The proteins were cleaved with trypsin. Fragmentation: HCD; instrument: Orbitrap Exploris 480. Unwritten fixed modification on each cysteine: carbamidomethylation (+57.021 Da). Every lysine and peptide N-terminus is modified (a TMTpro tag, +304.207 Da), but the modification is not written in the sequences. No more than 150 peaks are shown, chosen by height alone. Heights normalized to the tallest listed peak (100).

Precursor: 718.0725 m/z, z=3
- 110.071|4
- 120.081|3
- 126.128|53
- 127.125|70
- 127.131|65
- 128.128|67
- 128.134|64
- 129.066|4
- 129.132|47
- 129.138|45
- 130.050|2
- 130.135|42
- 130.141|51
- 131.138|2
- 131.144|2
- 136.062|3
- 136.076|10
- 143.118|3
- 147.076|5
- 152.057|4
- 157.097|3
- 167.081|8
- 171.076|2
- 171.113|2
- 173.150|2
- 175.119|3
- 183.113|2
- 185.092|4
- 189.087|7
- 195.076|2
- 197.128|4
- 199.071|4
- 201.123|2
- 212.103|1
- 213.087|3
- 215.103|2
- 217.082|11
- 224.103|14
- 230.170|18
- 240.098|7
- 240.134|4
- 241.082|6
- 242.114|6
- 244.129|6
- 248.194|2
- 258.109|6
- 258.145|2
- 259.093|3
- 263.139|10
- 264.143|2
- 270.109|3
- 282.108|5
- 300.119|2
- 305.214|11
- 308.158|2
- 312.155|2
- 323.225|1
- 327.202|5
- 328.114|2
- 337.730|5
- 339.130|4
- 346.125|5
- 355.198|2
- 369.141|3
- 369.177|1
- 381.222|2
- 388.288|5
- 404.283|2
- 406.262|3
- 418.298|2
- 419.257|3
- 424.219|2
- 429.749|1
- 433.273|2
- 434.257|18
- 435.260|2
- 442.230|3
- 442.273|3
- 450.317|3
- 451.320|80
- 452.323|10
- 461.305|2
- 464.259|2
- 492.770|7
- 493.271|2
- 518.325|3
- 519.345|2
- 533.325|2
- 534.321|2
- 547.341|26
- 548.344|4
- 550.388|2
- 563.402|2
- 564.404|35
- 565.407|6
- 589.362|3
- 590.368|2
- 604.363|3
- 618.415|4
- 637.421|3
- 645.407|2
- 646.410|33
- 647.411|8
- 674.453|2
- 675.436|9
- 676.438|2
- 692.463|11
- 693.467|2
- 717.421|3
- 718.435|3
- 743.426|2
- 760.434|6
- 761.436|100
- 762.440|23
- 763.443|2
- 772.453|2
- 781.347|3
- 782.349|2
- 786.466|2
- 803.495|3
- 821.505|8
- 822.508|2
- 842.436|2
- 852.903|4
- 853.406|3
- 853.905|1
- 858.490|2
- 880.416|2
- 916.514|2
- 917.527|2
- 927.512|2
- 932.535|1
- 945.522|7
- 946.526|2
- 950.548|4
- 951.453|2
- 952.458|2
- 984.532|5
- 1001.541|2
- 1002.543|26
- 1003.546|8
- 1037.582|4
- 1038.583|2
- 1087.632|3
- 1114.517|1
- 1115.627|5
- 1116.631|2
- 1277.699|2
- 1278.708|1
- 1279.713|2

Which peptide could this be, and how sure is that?
ELVDPSGLSEEQLK
Confidence: almost certain, 99%

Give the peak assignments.
y1 at 451.320; y2 at 564.404; y3 at 692.463; y4 at 821.505; y5 at 950.548; y6 at 1037.582; b1 at 434.257; b2 at 547.341; b3 at 646.410; b4 at 761.436; b5 at 858.490; b6 at 945.522; b7 at 1002.543; b8 at 1115.627; y3-H2O at 674.453; y3-NH3 at 675.436; y4-H2O at 803.495; y5-H2O at 932.535; y9-NH3 at 1277.699; b4-H2O at 743.426; b6-H2O at 927.512; b7-H2O at 984.532; a1 at 406.262; a2 at 519.345; a3 at 618.415; a6 at 917.527; a8 at 1087.632; int(GL-CO) at 143.118; int(PS-CO) at 157.097; int(PS-H2O) at 167.081; int(GL) at 171.113; int(LS-H2O) at 183.113; int(PS) at 185.092; int(SE-CO) at 189.087; int(SE-H2O) at 199.071; int(LS) at 201.123; int(DP) at 213.087; int(VD) at 215.103; int(SE) at 217.082; int(PSG-H2O) at 224.103; int(EQ-H2O) at 240.098; int(SGL-H2O) at 240.134; int(EE-H2O) at 241.082; int(PSG) at 242.114; int(EQ) at 258.109; int(SGL) at 258.145; int(EE) at 259.093; int(DPS-H2O) at 282.108; int(DPS) at 300.119; int(VDP) at 312.155; int(SEE-H2O) at 328.114; int(SEE) at 346.125; int(PSGL) at 355.198; int(PSGLS) at 442.230; intact tag at 305.214; reporter at 126.128; reporter at 127.125; reporter at 127.131; reporter at 128.128; reporter at 128.134; reporter at 129.132; reporter at 129.138; reporter at 130.135; reporter at 130.141; reporter at 131.138; reporter at 131.144; b1 isotope at 435.260; y1 isotope at 452.323; b2 isotope at 548.344; y2 isotope at 565.407; b3 isotope at 647.411; y3-NH3 isotope at 676.438; y3 isotope at 693.467; b4 isotope at 762.440; b4 2nd isotope at 763.443; y4 isotope at 822.508; b6 isotope at 946.526; b7 isotope at 1003.546; y6 isotope at 1038.583; b8 isotope at 1116.631; y9-NH3 isotope at 1278.708; y9-NH3 2nd isotope at 1279.713
Looks chimeric with: DGSCGVAYVVQEPGDYEVSVK, 4+, precursor 717.37. Ions: y2 at 550.388; y3 at 637.421; b5 at 781.347; b6 at 880.416; b7 at 951.453; b8 at 1114.517